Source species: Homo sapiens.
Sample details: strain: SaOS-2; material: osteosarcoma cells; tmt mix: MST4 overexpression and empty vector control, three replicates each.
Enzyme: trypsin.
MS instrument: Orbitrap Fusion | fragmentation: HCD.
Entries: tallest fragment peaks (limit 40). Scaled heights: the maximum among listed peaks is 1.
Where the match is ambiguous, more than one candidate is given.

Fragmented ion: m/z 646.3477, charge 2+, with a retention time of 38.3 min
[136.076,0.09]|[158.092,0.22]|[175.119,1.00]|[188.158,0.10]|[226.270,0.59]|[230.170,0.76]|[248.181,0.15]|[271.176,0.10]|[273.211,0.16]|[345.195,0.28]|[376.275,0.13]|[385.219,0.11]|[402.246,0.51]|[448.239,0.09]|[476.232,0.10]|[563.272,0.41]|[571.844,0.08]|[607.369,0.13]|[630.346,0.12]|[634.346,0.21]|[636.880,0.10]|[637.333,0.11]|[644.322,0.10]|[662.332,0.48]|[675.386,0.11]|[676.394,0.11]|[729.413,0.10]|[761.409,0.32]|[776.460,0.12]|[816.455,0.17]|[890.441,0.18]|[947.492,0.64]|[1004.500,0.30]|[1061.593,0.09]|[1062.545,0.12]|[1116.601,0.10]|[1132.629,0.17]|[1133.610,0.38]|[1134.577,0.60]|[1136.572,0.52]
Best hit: [TMT6plex]-DMSVVEGGLR - 99%
Modified residues: a TMT 6/10/11-plex tag on the N-terminus
Molecular formula: C51[13C]4H95N14[15N]O18S
Theoretical neutral mass: 1290.6805 Da
Precursor error: +0.3 ppm
Matched intensity: 60%
Bond coverage: 8 of 9
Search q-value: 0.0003
Source protein: Superkiller complex protein 2 (SKIC2, Q15477)
Protein positions: 992-1001
Precursor neutral mass: 1290.681 Da
Residues the ladder does not order: none
Peak identities:
- y1 +R, 175.119
- y4 +GGL, 402.246
- y6 +VE, 630.346
- y7 +V, 729.413
- y8 +S, 816.455
- y9 +M, 947.492
- b1 +[TMT6plex]-D, 345.195
- b2 +M, 476.232
- b3 +S, 563.272
- b4 +V, 662.332
- b5 +V, 761.409
- b6 +E, 890.441
- b8 +GG, 1004.500
- y1-NH3, 158.092
- y2-NH3, 271.176
- y4-NH3, 385.219
- b4-H2O, 644.322
- a2, 448.239
- precursor-H2O²⁺, 637.333
- whole tag, 230.170